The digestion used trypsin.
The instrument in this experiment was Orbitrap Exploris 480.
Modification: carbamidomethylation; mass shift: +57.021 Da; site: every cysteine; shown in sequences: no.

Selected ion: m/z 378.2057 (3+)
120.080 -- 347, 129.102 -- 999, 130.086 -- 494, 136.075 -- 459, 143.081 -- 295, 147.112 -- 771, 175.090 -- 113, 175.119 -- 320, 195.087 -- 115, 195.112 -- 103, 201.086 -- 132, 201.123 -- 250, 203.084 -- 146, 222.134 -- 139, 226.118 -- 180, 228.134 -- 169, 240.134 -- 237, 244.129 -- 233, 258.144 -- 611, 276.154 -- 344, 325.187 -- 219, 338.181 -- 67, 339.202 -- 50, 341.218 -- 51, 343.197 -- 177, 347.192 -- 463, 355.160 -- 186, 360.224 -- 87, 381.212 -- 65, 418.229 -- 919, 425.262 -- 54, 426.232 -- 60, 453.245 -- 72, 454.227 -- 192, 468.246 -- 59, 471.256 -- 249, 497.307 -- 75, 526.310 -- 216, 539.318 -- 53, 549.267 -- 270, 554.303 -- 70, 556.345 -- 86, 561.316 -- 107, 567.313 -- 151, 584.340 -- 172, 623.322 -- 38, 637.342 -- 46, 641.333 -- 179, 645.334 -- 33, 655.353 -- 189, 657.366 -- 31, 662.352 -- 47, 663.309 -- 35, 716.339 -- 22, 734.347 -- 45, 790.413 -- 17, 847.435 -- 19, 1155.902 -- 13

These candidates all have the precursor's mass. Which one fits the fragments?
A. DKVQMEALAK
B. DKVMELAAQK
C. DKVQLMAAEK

Candidate C. Totals of matched b and y ions: 6 for A, 4 for B and 11 for C.

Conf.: high, 99%
Fragment matches: y1 (147.112), y2 (276.154), y3 (347.192), y4 (418.229), y5 (549.267), y6 (662.352), y7 (790.413), b2 (244.129), b3 (343.197), b4 (471.256), b5 (584.340), y1-H2O (129.102), y1-NH3 (130.086), y2-H2O (258.144), b2-H2O (226.118), b3-H2O (325.187), b4-H2O (453.245), b4-NH3 (454.227), b5-NH3 (567.313), a5 (556.345), int AA (143.081), int MA-CO (175.090), int AE (201.086), int MA (203.084), int VQ (228.134), int VQL (341.218)